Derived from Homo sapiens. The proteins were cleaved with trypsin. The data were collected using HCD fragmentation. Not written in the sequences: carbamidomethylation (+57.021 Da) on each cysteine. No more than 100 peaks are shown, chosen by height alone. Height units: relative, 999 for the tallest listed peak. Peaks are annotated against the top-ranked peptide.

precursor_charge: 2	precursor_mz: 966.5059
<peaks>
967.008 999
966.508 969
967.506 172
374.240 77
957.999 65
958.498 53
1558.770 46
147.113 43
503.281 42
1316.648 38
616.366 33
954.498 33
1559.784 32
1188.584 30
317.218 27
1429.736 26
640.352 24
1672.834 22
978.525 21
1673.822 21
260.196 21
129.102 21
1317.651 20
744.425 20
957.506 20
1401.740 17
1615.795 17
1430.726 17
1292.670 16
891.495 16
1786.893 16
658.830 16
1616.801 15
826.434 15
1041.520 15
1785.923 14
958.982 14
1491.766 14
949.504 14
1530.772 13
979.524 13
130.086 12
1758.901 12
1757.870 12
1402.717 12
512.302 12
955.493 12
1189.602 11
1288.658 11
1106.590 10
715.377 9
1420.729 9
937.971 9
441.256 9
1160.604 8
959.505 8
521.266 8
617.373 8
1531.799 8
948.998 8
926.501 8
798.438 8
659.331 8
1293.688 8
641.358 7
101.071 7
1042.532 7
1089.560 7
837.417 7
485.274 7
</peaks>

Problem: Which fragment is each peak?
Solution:
967.008  precursor++ iso1
966.508  precursor++
967.506  precursor++ iso2
374.240  y4
957.999  precursor-NH3++
958.498  precursor-NH3++ iso1
1558.770  b13
147.113  y1
503.281  y5
1316.648  b11
616.366  y6
954.498  b8
1559.784  b13 iso1
1188.584  b10
317.218  y3
1429.736  b12
640.352  b6
1672.834  b15
978.525  y9
260.196  y2
129.102  y1-H2O
1317.651  b11 iso1
744.425  y7
957.506  precursor-H2O++
1401.740  a12
1615.795  b14
1292.670  y11
891.495  y8
658.830  b11++
1616.801  b14 iso1
826.434  b7
1041.520  b9
1785.923  b16
1491.766  y13
1530.772  a13
979.524  y9 iso1
130.086  y1-NH3
1402.717  y12-H2O
512.302  b5
955.493  b8 iso1
1288.658  a11
1106.590  y10
715.377  b12++
1420.729  y12
441.256  b4
1160.604  a10
521.266  b9++
617.373  y6 iso1
926.501  a8
798.438  a7
659.331  b11++ iso1
641.358  b6 iso1
101.071  immonium Q
1042.532  b9 iso1
1089.560  y10-NH3
485.274  y5-H2O

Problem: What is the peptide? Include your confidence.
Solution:
- GNRIAQWQSFQLEGGLK | high